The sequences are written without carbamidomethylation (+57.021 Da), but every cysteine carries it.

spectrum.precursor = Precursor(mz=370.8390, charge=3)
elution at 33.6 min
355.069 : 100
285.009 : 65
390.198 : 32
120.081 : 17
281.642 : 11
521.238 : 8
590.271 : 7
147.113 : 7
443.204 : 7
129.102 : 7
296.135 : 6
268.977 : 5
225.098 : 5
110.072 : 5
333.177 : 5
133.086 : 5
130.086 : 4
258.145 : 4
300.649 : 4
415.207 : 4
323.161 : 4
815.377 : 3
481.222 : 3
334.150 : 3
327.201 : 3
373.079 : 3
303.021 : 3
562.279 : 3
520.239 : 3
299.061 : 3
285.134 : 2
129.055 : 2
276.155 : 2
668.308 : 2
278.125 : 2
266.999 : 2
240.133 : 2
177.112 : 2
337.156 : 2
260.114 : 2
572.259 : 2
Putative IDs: {"ASHFFMGGEK": 0.99}
PTMs: none
Molecular formula: C50H71N13O14S
Explained intensity: 36%
From protein: E3 ubiquitin-protein ligase MGRN1 (MGRN1, O60291)
Position in protein: 34-43
Neutral mass: 1109.495 Da
Residues the ladder does not order: S2-H3
What each peak is:
147.113 y1
276.155 y2
333.177 y3
390.198 y4
521.238 y5
668.308 y6
815.377 y7
520.239 y9++
296.135 b3
443.204 b4
590.271 b5
129.102 y1-H2O
130.086 y1-NH3
258.145 y2-H2O
278.125 b3-H2O
572.259 b5-H2O
415.207 a4
562.279 a5
110.072 imm. H
120.081 imm. F

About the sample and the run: Source organism: Homo sapiens. Note that fragmentation was by HCD.